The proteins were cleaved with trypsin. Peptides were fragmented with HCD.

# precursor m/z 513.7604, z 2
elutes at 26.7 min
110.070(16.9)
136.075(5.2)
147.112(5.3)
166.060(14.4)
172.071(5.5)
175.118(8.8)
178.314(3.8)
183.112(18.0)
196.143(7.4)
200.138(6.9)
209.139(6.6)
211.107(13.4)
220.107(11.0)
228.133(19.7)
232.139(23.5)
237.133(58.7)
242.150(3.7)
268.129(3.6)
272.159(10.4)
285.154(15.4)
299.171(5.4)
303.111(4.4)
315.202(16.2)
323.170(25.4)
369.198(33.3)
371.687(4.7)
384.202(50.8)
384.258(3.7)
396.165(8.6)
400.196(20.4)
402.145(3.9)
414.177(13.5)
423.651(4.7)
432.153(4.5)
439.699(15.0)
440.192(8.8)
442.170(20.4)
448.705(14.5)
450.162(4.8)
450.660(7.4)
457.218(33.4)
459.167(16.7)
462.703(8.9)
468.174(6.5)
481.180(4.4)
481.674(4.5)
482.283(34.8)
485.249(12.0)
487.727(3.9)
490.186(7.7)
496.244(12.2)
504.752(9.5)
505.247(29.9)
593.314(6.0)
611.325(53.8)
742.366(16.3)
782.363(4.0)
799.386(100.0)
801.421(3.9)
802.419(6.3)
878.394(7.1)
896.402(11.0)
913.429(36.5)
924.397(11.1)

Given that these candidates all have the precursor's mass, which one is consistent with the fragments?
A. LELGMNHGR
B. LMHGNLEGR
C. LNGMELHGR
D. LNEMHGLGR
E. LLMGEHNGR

C fits best. Matching the b and y ions to the spectrum gives 5 for A, 6 for B, 13 for C, 7 for D and 4 for E.

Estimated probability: 99%
Assigned peaks: 110.070 = imm. H | 172.071 = NG internal | 175.118 = y1 | 200.138 = a2 | 211.107 = b2-NH3 | 228.133 = b2 | 232.139 = y2 | 268.129 = b3-NH3 | 285.154 = b3 | 303.111 = NGM internal | 369.198 = y3 | 371.687 = y6(2+) | 400.196 = y7(2+) | 432.153 = NGME internal | 448.705 = y8-NH3(2+) | 457.218 = y8(2+) | 482.283 = y4 | 504.752 = parent-H2O(2+) | 505.247 = parent-NH3(2+) | 593.314 = y5-H2O | 611.325 = y5 | 742.366 = y6 | 782.363 = y7-NH3 | 799.386 = y7 | 896.402 = y8-NH3 | 913.429 = y8